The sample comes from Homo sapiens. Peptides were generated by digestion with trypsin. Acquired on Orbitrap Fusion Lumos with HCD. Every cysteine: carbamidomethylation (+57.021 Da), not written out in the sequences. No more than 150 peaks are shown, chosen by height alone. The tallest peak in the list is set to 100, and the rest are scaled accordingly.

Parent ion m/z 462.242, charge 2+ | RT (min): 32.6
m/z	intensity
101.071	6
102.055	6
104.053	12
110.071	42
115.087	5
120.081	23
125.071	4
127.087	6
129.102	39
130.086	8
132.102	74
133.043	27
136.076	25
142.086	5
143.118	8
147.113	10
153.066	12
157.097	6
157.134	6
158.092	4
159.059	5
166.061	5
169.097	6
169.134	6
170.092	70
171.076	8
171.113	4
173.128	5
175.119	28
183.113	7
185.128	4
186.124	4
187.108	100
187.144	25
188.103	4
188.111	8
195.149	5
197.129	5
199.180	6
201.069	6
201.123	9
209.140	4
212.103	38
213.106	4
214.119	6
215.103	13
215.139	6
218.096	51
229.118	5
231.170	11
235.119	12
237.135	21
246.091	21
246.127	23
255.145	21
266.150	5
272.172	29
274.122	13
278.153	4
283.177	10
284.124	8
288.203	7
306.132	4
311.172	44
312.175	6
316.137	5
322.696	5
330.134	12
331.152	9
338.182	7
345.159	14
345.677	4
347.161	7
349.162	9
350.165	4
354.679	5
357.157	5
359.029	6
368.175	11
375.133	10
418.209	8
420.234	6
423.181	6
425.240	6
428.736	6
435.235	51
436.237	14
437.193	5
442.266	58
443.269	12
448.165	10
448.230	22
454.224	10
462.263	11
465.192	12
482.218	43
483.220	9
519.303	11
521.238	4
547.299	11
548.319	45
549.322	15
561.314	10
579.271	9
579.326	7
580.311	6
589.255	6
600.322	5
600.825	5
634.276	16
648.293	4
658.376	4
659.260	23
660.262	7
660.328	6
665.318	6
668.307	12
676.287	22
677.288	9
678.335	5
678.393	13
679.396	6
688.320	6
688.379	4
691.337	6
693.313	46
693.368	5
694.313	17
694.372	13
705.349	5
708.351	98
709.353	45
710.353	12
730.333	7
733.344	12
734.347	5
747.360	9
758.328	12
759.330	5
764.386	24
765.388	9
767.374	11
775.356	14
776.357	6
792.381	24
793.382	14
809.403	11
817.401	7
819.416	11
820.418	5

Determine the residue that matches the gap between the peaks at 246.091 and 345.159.
They sit 99.068 apart, and that matches valine (V) (residue mass 99.068).

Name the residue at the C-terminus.
Leucine or isoleucine [L/I].

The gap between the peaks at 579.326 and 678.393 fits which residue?
The spacing of 99.067 matches valine (V), whose residue mass is 99.068.

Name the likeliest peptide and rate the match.
#1 NMVHPNVI - confident, 99%

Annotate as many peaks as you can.
| m/z | ion |
|---|---|
| 104.053 | immonium M |
| 110.071 | immonium H |
| 132.102 | y1 |
| 218.096 | a2 |
| 231.170 | y2 |
| 246.091 | b2 |
| 311.172 | internal PNV |
| 312.175 | internal PNV iso1 |
| 345.159 | b3 |
| 347.161 | b6++ |
| 349.162 | internal HPN |
| 350.165 | internal HPN iso1 |
| 368.175 | internal MVH |
| 425.240 | y4-NH3 |
| 442.266 | y4 |
| 443.269 | y4 iso1 |
| 448.230 | internal VHPN |
| 454.224 | a4 |
| 465.192 | b4-NH3 |
| 482.218 | b4 |
| 483.220 | b4 iso1 |
| 579.271 | b5 |
| 579.326 | y5 |
| 665.318 | a6 |
| 676.287 | b6-NH3 |
| 677.288 | b6-NH3 iso1 |
| 678.393 | y6 |
| 679.396 | y6 iso1 |
| 693.313 | b6 |
| 694.313 | b6 iso1 |
| 764.386 | a7 |
| 765.388 | a7 iso1 |
| 775.356 | b7-NH3 |
| 776.357 | b7-NH3 iso1 |
| 792.381 | b7 |
| 793.382 | b7 iso1 |